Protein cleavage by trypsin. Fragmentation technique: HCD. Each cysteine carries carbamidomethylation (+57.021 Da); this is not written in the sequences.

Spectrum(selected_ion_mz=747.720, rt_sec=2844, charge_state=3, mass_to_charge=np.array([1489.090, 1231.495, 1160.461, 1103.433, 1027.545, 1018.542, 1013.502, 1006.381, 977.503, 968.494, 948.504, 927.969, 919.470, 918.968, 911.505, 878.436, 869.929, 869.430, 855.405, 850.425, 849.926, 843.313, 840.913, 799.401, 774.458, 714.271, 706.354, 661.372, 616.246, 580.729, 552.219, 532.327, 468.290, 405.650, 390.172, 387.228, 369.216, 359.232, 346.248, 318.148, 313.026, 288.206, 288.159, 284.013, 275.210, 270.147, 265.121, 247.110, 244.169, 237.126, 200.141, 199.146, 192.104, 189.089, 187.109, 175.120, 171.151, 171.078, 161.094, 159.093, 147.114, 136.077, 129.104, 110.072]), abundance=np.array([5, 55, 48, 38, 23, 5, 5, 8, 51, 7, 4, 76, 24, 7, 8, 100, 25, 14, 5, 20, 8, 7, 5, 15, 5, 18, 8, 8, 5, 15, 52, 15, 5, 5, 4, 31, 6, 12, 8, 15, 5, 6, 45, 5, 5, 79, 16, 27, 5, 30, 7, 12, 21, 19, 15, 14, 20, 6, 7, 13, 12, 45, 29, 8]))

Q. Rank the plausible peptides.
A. TSVVVGTWNQEEHIEWAKK (prob. 99%)

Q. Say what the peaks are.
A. {"y1": 147.11, "y2": 275.21, "y3": 346.25, "y4": 532.33, "y5": 661.37, "y6": 774.46, "y7": 911.51, "y11^2+": 706.35, "y12^2+": 799.40, "y13^2+": 849.93, "y14^2+": 878.44, "y15^2+": 927.97, "y16^2+": 977.50, "b2": 189.09, "b3": 288.16, "b4": 387.23, "y1-H2O": 129.10, "y13-H2O^2+": 840.91, "y14-H2O^2+": 869.43, "y14-NH3^2+": 869.93, "y15-H2O^2+": 918.97, "y16-H2O^2+": 968.49, "b2-H2O": 171.08, "b3-H2O": 270.15, "b4-H2O": 369.22, "b5-H2O": 468.29, "a2": 161.09, "a4": 359.23, "int VV-CO": 171.15, "int SV": 187.11, "int VV": 199.15, "int AK": 200.14, "imm. H": 110.07, "imm. W": 159.09}

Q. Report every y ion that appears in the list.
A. y1, y2, y3, y4, y5, y6, y7, y11, y12, y13, y14, y15 and y16.

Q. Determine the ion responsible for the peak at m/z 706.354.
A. Identity of m/z 706.354: y11^2+ - the last 11 residues (NQEEHIEWAKK), charge 2+.

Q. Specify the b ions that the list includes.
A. b2, b3 and b4.